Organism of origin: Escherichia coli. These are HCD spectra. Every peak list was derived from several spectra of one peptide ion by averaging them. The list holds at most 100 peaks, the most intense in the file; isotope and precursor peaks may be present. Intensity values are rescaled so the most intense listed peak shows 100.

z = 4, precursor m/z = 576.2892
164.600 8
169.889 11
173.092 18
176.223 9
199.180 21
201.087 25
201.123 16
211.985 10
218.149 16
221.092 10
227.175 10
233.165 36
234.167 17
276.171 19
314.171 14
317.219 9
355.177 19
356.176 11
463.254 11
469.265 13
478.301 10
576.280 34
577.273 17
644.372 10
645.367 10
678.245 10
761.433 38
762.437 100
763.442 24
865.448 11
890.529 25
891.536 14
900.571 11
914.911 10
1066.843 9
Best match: AELLYGVIDNSDFYRNDVAK [0.90]
Modified residues: none
Formula: C103H156N26O34
Matched intensity: 22%
Cleavages seen: 5 of 19
Protein match: Phosphoserine aminotransferase (serC, P23721)
Protein positions: 273-292
Protein's organism: Escherichia coli
Ions assigned: [(218.15, "y2"), (317.22, "y3"), (865.45, "y7"), (201.09, "b2"), (314.17, "b3"), (201.12, "y2-NH3"), (173.09, "a2"), (576.28, "parent++++")]